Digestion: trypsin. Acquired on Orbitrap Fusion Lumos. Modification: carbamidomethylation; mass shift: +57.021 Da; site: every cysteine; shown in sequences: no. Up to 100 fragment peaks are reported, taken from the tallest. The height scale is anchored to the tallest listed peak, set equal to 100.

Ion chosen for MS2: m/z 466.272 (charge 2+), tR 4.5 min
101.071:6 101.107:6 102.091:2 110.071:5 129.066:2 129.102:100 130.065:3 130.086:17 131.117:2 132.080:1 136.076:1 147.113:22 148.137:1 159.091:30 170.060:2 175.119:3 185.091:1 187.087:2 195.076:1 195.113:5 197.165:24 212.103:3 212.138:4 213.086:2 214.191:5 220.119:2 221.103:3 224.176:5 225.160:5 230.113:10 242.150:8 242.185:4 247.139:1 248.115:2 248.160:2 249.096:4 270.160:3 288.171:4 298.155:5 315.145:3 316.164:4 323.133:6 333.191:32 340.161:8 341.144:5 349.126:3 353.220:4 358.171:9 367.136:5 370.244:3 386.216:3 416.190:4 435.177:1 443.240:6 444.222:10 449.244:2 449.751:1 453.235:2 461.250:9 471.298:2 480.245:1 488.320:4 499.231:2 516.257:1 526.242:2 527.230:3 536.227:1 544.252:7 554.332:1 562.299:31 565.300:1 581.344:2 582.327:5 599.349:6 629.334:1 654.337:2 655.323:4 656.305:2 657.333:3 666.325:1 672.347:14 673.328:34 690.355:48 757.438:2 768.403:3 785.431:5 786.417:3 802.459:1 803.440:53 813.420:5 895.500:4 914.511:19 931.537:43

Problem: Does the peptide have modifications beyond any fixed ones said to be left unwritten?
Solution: None to report.

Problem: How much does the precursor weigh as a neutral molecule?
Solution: A neutral mass of 930.529 Da follows from (m/z − 1.00728) × 2.

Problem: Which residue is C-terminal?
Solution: Residue: lysine (K).

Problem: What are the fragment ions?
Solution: y1 +K = 147.113, y2 +W = 333.191, y3 +Q = 461.250, y4 +T = 562.299, y5 +Q = 690.355, y6 +I = 803.440, b2 +KI = 242.185, b3 +Q = 370.244, b5 +TQ = 599.349, b6 +W = 785.431, y1-H2O = 129.102, y1-NH3 = 130.086, y2-NH3 = 316.164, y3-H2O = 443.240, y3-NH3 = 444.222, y5-H2O = 672.347, y5-NH3 = 673.328, y6-NH3 = 786.417, b2-H2O = 224.176, b2-NH3 = 225.160, b3-NH3 = 353.220, b5-H2O = 581.344, b5-NH3 = 582.327, b6-NH3 = 768.403, a1 = 101.107, a2 = 214.191, a6 = 757.438, precursor = 931.537, QT-H2O internal = 212.103, QT internal = 230.113, IQ internal = 242.150, QW internal = 315.145, QTQ-H2O internal = 340.161, QTQ internal = 358.171, TQW internal = 416.190, QTQW internal = 544.252, imm. Q = 101.071, imm. W = 159.091

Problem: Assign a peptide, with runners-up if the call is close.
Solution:
- KIQTQWK, probability 0.99

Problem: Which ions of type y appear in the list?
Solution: y1, y2, y3, y4, y5 and y6.

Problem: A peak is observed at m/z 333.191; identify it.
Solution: Ion y2 is the peak at m/z 333.191: the last 2 residues (WK), charge 1+.